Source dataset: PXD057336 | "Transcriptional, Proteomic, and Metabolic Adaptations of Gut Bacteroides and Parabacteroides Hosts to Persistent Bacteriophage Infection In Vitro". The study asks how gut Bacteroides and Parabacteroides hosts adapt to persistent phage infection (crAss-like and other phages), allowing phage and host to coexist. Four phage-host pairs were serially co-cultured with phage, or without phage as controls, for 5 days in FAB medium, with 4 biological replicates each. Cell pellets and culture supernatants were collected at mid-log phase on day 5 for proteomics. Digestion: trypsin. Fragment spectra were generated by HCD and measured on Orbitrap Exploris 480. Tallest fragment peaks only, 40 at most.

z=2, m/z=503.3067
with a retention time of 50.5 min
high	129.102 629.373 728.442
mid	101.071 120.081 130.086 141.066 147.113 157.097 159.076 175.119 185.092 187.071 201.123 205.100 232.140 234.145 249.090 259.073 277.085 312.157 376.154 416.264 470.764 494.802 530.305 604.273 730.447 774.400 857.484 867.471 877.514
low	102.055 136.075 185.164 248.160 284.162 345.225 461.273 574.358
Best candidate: KFGVINISK (prob. 99%)
Formula: C47H80N12O12; Mass error: -3.0 ppm; Cleavages seen: 6 of 8; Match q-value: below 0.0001; Precursor neutral mass: 1004.599 Da
Assignments: 147.113: y1 | 234.145: y2 | 461.273: y4 | 574.358: y5 | 730.447: y7 | 877.514: y8 | 129.102: y1-18 | 130.086: y1-17 | 120.081: immonium F
Another precursor seems to contribute: M(+15.99)EVVNALGR (2+, m/z 502.76): 175.119: y1 | 232.140: y2 | 277.085: b2 | 345.225: y3 | 376.154: b3 | 416.264: y4 | 530.305: y5 | 629.373: y6 | 728.442: y7 | 857.484: y8